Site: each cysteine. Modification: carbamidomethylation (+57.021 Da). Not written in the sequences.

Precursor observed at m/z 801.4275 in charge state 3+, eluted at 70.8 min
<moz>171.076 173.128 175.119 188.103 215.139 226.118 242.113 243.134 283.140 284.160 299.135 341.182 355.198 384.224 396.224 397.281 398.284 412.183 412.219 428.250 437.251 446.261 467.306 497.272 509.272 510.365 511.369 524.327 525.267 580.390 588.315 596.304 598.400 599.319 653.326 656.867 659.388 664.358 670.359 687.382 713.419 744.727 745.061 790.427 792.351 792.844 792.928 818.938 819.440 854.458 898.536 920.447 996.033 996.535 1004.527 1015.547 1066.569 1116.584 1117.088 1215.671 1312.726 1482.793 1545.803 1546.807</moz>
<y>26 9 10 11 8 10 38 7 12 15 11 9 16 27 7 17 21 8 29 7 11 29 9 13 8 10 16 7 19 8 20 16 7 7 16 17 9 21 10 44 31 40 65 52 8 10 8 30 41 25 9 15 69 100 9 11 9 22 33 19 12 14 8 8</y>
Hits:
1. GLP(ox)GAP(ox)GIAGPP(ox)GPP(ox)GFGKP(ox)GLP(ox)GLK 75%
Assignments: 226.118 [int(AGP)], 242.113 [int(P(ox)GA)], 284.160 [b3], 299.135 [int(GAP(ox)G)], 341.182 [b4], 355.198 [int(LP(ox)GA)], 384.224 [a5], 412.183 [int(P(ox)GAP(ox)G)], 412.219 [b5], 497.272 [a6], 509.272 [int(P(ox)GIAGP)], 525.267 [b6], 656.867 [y13²⁺], 713.419 [y7], 744.727 [y24³⁺], 745.061 [y24³⁺+i], 790.427 [y16²⁺], 818.938 [y17²⁺], 819.440 [y17²⁺+i], 854.458 [y18²⁺], 898.536 [y9], 996.033 [y21²⁺], 996.535 [y21²⁺+i], 1116.584 [y24²⁺], 1117.088 [y24²⁺+i], 1215.671 [y12], 1312.726 [y13], 1482.793 [y15]

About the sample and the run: Biological source: Homo sapiens. Proteolytic enzyme: trypsin. Mass spectrometer Orbitrap Fusion Lumos, fragmentation HCD.